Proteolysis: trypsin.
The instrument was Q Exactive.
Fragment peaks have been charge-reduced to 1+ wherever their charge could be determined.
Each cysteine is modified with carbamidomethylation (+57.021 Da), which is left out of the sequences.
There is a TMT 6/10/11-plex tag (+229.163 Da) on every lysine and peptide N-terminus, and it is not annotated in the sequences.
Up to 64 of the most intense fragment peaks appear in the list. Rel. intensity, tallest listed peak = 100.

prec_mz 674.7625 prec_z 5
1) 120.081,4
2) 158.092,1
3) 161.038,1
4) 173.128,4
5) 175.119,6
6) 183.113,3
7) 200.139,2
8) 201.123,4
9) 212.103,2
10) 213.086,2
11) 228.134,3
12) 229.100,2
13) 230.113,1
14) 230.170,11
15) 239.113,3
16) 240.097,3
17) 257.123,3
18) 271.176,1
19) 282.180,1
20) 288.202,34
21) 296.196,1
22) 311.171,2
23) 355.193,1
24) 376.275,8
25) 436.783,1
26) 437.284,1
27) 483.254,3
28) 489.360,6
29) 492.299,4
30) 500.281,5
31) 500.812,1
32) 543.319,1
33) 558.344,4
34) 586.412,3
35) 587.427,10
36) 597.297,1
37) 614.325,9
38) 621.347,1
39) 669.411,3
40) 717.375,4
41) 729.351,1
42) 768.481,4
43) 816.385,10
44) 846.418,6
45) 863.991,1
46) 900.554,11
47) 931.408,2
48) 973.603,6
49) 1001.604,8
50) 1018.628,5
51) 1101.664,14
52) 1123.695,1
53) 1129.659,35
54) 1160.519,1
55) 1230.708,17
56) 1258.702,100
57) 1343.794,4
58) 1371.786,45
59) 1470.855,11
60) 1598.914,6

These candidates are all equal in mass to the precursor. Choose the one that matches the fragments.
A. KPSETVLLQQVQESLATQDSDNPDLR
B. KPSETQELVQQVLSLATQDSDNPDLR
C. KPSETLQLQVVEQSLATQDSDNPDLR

Answer: B
Compare the matched b and y ions: 11 for A, 17 for B and 11 for C.

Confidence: 99%
Assigned peaks:
ion	m/z
b7	1258.702
b8	1371.786
b6	1129.659
y2	288.202
a7	1230.708
a6	1101.664
b4	900.554
b9	1470.855
cleaved tag	230.170
y7	816.385
b1	587.427
y5	614.325
b5	1001.604
y1	175.119
b10	1598.914
a5	973.603
y4	500.281
b5-H2O^2	492.299
internal-LS-CO	173.128
internal-LS	201.123
a8	1343.794
internal-QQ	257.123
internal-LS-H2O	183.113
internal-VQ	228.134
y4-NH3	483.254
internal-PD	213.086
y8	931.408
internal-NP	212.103
internal-VQ-CO	200.139
y6	729.351
internal-TQ	230.113
y2-NH3	271.176
y10	1160.519
y1-NH3	158.092
b11^2	863.991
y5-NH3	597.297
b7-NH3^2	621.347